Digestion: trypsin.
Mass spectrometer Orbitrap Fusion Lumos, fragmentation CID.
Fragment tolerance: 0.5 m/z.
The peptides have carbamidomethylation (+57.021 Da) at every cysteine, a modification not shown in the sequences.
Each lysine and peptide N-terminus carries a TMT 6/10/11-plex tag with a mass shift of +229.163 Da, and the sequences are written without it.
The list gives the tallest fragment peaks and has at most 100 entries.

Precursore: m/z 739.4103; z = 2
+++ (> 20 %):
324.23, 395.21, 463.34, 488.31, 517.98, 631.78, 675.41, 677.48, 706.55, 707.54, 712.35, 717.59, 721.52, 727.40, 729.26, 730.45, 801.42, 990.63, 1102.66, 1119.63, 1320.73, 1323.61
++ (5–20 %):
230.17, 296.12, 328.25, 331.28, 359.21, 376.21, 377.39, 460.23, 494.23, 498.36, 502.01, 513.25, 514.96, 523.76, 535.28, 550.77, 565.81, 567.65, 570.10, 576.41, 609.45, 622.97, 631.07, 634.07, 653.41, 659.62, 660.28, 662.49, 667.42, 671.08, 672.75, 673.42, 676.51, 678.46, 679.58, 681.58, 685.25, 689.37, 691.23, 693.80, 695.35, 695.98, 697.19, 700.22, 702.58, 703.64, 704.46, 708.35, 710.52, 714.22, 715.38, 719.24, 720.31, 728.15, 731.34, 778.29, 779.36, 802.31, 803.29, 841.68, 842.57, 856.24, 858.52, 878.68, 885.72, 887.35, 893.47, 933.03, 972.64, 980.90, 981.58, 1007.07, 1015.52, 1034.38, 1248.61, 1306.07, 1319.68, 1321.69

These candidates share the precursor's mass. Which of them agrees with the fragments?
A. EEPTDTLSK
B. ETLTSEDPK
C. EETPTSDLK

A = EEPTDTLSK.

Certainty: high
Assignments: 376.21 (y1+), 463.34 (y2+), 576.41 (y3+), 677.48 (y4+), 893.47 (y6+), 990.63 (y7+), 1119.63 (y8+), 359.21 (b1+), 488.31 (b2+), 801.42 (b5+), 1015.52 (b7+), 972.64 (y7-H2O+), 331.28 (a1+), 460.23 (a2+), 1102.66 (b8+ or y8-NH3+), 730.45 (precursor-H2O++), 377.39 (y1+ isotope), 678.46 (y4+ isotope), 802.31 (b5+ isotope)